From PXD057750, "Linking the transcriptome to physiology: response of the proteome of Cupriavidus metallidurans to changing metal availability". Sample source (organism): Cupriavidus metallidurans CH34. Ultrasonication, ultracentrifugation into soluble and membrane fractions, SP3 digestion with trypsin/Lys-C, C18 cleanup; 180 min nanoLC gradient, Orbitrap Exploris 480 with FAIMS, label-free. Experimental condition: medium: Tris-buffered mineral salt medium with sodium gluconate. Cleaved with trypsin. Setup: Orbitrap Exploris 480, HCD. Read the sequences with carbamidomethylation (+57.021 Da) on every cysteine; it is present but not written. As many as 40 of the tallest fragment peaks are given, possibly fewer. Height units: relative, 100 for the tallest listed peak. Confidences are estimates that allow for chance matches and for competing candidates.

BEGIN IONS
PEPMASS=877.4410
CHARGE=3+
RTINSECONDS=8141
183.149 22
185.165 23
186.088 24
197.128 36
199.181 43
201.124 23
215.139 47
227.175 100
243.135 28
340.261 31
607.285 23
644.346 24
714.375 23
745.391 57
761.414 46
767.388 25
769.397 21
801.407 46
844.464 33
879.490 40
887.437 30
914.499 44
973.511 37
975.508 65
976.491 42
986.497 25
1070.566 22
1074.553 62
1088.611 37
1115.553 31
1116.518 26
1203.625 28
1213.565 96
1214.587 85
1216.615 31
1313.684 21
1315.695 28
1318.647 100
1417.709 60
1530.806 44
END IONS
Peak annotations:
644.346: y5
745.391: y6
844.464: y7
973.511: y8
1074.553: y9
1315.695: y12
186.088: b2
1214.587: y23-NH3++
Leading candidate: NANDGISLAQTTEGALTEVTNNLQR (high)
Chemical formula: C107H180N34O43
Precursor mass error: +2.6 ppm
Matched intensity: 21%
Protein's organism: Cupriavidus metallidurans
Residues whose order the peaks leave open: N1-A2, N3-E13, G14-L16, N21-R25